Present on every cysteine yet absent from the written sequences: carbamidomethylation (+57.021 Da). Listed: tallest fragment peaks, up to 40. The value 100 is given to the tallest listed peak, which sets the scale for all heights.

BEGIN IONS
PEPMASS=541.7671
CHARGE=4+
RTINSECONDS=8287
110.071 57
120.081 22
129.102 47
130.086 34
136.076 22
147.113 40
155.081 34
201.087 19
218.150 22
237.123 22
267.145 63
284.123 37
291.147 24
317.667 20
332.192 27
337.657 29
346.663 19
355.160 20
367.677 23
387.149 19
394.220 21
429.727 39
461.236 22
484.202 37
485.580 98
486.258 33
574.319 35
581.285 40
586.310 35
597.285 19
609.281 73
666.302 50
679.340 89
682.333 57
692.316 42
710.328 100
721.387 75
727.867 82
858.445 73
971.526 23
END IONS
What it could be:
1) TYRGMTPGEAEIHFLENAK: 0.99
Elemental formula: C95H146N26O30S | Calculated monoisotopic mass: 2163.0419 Da | Precursor mass error: -1.2 ppm | Protein match: Band 4.1-like protein 1 (EPB41L1, Q9H4G0) | Position in protein: 260-278 | Precursor neutral mass: 2163.039 Da
Explained peaks: 110.071 [imm H], 120.081 [imm F], 129.102 [y1-18], 130.086 [y1-17], 136.076 [imm Y], 147.113 [y1], 155.081 [internal PG], 201.087 [internal EA], 218.150 [y2], 237.123 [a2], 284.123 [internal PGE], 332.192 [y3], 346.663 [b6-18^2], 355.160 [internal PGEA], 387.149 [internal GEAE], 429.727 [y7^2], 461.236 [y4], 484.202 [internal PGEAE], 485.580 [y13^3], 574.319 [y5], 581.285 [a5], 586.310 [y10^2], 597.285 [internal PGEAEI], 609.281 [b5], 679.340 [y12^2], 682.333 [a6], 692.316 [b6-18], 710.328 [b6], 721.387 [y6], 727.867 [y13^2], 858.445 [y7], 971.526 [y8]

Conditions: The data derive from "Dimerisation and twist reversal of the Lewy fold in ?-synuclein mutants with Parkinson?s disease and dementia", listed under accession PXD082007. Derived from Homo sapiens. Protein cleavage by trypsin. Fragmentation method: HCD.